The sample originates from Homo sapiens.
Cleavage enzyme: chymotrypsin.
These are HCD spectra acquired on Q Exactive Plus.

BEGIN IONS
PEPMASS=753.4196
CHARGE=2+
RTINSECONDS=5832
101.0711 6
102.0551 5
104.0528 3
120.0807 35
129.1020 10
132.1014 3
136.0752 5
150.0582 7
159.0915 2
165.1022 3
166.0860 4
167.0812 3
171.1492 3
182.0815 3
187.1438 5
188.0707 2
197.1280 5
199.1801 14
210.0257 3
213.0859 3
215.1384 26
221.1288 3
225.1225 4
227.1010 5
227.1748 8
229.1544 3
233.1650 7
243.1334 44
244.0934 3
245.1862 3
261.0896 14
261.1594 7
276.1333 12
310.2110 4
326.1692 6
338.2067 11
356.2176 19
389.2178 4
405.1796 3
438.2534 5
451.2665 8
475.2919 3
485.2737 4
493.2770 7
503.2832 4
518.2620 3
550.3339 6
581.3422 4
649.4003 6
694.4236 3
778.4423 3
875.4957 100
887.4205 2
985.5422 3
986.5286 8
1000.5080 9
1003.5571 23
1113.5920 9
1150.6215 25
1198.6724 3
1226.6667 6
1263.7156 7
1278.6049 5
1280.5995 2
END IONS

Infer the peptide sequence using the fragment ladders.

The precursor ion (m/z 753.4196, charge 2+) has a neutral mass of 1504.825 Da.

Stepping through the y ions from the C-terminus, beginning from water plus a proton (19.018):
y1 182.0815: +163.0637 = Y
y3 451.2665: +269.1850 = a gap that could be L/I + R
y4 550.3339: +99.0674 = V
y5 649.4003: +99.0664 = V
y6 778.4423: +129.0420 = E
y7 875.4957: +97.0534 = P
y8 1003.5571: +128.0614 = Q
y9 1150.6215: +147.0644 = F
y10 1263.7156: +113.0941 = L/I
Step from the final y ion to the whole peptide (MH+): 242.12 = a gap that could be E + L/I, or N + Q

b ions in order from the N-terminus, measured from a proton (1.007):
b2 243.1334: +242.1261 = a gap that could be E + L/I, or K + N
b3 356.2176: +113.0842 = L/I
b4 503.2832: +147.0656 = F

These steps get as far as {242.1261}LFQPEVV{269.1850}Y, leaving the gaps open. Mass does not tell L from I, so L stands for either.

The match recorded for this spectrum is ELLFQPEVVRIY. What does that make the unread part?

- EL: calculated 242.127, observed 242.1261
- RI: calculated 269.185, observed 269.1850
Calculated mass 1504.829 Da; observed 1504.825 Da.

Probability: 99%
Fragment matches: Imm-Q = 101.0711, a1 = 102.0551, Imm-F = 120.0807, Imm-Y = 136.0752, y1 = 182.0815, internal LL-CO = 199.1801, a2 = 215.1384, b2-H2O = 225.1225, internal PE = 227.1010, internal LL = 227.1748, internal LF-CO = 233.1650, b2 = 243.1334, internal LF = 261.1594, internal FQ = 276.1333, internal PEV = 326.1692, b3-H2O = 338.2067, b3 = 356.2176, internal LFQ = 389.2178, y7^2+ = 438.2534, y3 = 451.2665, a4 = 475.2919, b4-H2O = 485.2737, y8-H2O^2+ = 493.2770, b4 = 503.2832, y4 = 550.3339, internal PEVVR = 581.3422, y5 = 649.4003, internal PEVVRI = 694.4236, y6 = 778.4423, y7 = 875.4957, y8-H2O = 985.5422, y8-NH3 = 986.5286, y8 = 1003.5571, y9 = 1150.6215, y10 = 1263.7156